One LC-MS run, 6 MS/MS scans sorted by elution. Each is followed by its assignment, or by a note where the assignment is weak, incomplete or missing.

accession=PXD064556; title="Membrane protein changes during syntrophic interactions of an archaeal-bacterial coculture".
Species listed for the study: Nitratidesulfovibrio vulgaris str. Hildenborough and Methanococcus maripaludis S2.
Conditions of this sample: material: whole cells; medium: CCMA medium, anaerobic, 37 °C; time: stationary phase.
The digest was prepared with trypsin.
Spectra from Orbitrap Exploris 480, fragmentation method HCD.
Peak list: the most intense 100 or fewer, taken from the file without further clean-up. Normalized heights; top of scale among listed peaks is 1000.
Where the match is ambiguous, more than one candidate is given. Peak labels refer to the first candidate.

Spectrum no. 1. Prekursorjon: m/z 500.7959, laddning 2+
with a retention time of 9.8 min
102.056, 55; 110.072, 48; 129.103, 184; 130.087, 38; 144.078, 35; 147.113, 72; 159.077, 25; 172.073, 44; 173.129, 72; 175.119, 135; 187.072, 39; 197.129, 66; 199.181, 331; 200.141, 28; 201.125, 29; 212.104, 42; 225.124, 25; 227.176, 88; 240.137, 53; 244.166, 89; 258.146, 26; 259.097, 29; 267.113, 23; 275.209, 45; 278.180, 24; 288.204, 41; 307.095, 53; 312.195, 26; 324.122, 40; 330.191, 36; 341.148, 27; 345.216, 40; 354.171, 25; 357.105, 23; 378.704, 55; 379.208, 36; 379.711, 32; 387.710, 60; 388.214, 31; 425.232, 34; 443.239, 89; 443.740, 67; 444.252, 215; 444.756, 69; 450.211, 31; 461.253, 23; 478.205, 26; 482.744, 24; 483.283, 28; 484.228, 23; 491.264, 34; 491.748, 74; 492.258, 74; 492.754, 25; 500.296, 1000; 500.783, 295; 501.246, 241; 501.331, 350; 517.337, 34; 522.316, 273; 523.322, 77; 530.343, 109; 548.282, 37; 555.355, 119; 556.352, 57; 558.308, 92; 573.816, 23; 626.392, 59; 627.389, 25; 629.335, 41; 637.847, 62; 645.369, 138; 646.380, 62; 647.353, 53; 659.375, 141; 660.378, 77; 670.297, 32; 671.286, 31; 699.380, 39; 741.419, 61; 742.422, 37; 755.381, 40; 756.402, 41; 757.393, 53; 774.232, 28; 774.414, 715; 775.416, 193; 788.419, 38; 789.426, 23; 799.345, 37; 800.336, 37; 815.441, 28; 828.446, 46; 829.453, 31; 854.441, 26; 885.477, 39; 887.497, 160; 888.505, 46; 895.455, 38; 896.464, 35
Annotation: 175.119 y1, 288.204 y2, 530.343 y4, 645.369 y5, 774.414 y6, 387.710 y6^2, 887.497 y7, 444.252 y7^2, 227.176 b2, 756.402 y6-H2O, 757.393 y6-NH3, 378.704 y6-H2O^2, 199.181 a2, 102.056 imm(E), 379.208 y6-H2O^2 13C, 379.711 y6-H2O^2 13C2, 388.214 y6^2 13C, 444.756 y7^2 13C, 775.416 y6 13C, 888.505 y7 13C
Leading candidate: IIEDNKIR
Certainty: 0.65
Next best: LLEDKNLR, probability 0.25
More than one sequence is compatible with the scan.
Another precursor seems to contribute: NGSDAPITPK (2+), giving 147.113 y1, 172.073 b2, 244.166 y2, 345.216 y3, 555.355 y5, 626.392 y6, 741.419 y7, 828.446 y8, 885.477 y9

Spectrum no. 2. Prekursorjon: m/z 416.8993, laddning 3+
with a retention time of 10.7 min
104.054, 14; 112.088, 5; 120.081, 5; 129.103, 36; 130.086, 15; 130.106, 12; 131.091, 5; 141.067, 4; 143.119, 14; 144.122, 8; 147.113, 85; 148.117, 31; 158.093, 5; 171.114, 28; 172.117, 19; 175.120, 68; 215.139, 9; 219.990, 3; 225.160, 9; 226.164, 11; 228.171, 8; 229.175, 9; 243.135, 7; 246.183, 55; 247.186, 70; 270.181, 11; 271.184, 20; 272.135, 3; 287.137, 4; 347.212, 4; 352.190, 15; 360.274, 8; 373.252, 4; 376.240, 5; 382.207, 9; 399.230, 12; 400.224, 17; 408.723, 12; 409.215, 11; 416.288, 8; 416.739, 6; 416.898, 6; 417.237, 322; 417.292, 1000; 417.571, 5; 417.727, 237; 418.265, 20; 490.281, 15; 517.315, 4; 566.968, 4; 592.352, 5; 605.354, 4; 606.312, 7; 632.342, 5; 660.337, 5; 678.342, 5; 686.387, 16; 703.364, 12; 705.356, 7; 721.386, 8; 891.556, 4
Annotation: no assignments
Leading candidate: not identified

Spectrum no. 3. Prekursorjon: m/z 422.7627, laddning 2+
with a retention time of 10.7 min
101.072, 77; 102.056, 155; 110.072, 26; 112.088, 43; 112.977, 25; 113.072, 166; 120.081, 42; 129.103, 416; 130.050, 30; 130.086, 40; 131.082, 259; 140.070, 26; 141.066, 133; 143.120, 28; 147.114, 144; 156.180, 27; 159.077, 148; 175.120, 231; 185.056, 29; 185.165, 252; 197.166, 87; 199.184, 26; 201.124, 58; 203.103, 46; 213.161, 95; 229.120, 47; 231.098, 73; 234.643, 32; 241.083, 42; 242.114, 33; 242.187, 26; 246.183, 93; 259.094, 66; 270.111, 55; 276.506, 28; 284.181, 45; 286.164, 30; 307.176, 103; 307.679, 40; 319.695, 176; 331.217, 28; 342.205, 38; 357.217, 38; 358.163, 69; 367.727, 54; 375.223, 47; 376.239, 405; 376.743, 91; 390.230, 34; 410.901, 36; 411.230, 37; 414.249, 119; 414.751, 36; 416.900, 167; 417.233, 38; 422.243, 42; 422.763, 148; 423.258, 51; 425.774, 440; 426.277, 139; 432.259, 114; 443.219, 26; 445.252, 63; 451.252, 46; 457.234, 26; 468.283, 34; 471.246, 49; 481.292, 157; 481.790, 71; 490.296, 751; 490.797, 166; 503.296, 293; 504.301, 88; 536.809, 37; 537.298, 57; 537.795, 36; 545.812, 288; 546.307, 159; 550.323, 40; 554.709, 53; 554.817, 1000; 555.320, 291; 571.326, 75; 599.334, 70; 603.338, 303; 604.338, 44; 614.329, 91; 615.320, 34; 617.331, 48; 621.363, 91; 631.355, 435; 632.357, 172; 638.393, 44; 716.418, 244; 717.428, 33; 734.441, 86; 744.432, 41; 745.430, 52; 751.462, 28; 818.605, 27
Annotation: 147.114 y1, 246.183 y2, 375.223 y3, 603.338 y5, 716.418 y6, 242.187 b2, 599.334 b5, 129.103 y1-H2O, 130.086 y1-NH3, 357.217 y3-H2O, 414.249 precursor-NH3^2, 422.763 precursor^2, 102.056 imm(E), 414.751 precursor-NH3^2 13C, 604.338 y5 13C, 717.428 y6 13C
Leading candidate: KIIDEVK
Certainty: 0.35
Next best: KLIDEVK, probability 0.35
The I/L forms fit the peaks equally well.

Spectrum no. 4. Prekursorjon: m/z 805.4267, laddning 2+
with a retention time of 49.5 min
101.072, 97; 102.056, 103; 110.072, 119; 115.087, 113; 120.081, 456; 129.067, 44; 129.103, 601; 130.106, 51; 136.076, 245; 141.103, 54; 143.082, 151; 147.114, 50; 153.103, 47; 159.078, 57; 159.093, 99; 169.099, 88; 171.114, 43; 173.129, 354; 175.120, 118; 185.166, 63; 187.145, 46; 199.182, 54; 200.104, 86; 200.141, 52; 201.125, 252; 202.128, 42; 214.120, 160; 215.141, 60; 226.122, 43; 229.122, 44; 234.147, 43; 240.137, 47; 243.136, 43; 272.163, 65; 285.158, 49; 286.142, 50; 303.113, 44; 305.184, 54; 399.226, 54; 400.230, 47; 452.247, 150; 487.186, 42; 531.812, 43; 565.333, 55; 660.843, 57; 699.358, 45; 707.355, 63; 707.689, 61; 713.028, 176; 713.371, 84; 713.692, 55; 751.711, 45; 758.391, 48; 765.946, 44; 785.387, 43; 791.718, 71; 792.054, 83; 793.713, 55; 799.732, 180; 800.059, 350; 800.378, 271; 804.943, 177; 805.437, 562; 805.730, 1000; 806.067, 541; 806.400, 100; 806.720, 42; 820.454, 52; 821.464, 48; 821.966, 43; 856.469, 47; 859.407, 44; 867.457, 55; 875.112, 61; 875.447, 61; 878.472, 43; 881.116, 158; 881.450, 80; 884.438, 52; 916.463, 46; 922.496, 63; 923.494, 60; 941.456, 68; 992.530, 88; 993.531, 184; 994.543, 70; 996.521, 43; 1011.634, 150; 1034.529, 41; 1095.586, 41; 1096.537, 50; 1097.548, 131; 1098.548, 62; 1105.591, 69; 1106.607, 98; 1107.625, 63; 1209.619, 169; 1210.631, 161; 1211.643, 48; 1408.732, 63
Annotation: no assignments
Leading candidate: unknown

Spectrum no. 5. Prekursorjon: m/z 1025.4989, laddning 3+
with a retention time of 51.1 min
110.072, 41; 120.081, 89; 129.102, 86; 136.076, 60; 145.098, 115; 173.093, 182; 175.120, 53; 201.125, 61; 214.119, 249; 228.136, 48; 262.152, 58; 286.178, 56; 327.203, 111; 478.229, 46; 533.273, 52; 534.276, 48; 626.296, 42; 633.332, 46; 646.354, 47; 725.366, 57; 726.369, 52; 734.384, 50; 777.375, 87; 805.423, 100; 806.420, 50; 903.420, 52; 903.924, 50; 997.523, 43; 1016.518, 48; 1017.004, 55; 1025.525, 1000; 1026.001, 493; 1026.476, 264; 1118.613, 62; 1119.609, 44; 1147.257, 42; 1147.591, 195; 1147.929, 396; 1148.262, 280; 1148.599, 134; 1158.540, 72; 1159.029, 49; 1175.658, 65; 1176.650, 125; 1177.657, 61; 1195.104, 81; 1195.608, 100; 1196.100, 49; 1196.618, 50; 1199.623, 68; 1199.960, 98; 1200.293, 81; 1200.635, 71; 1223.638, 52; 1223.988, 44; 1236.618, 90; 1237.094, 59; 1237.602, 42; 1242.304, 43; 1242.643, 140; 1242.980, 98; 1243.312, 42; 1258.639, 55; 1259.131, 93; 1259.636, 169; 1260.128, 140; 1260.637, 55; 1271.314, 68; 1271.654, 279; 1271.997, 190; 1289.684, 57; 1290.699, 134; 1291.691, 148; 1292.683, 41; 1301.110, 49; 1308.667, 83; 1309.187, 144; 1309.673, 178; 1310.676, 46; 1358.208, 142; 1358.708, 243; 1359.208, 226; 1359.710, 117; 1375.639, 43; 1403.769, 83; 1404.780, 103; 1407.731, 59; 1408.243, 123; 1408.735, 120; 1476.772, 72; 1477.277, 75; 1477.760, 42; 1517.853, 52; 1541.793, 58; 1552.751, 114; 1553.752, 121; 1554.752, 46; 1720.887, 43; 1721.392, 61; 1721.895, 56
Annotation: no assignments
Leading candidate: no confident match
Seems to contain ions of: AVYGAALLNGPFAILVTDSR (2+), giving 175.120 y1, 262.152 y2, 478.229 y4, 533.273 b6, 646.354 b7, 1118.613 y10, 1289.684 y12

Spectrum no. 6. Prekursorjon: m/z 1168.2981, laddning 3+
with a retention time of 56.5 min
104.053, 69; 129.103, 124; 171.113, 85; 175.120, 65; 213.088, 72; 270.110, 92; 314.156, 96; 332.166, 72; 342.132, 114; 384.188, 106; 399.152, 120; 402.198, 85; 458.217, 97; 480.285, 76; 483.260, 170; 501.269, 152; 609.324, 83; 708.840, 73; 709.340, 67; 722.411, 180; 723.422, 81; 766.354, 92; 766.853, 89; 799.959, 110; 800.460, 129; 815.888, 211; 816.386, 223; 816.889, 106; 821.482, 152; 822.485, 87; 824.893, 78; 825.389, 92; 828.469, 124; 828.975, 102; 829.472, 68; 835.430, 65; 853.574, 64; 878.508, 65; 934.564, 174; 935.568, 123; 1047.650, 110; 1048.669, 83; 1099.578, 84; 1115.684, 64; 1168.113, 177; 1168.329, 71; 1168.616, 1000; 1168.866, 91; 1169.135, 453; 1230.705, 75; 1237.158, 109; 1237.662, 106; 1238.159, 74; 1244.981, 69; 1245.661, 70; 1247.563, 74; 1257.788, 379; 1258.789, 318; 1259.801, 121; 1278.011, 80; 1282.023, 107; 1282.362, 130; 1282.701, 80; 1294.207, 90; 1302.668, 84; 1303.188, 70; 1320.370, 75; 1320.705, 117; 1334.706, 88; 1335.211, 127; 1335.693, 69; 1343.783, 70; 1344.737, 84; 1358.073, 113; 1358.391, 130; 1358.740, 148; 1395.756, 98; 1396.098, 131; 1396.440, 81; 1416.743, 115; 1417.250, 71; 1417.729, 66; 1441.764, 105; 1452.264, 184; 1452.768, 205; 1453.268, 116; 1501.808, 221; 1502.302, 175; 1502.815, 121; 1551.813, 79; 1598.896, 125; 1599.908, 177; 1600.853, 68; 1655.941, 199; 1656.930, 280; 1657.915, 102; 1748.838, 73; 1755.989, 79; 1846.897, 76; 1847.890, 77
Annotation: no assignments
Leading candidate: no peptide assigned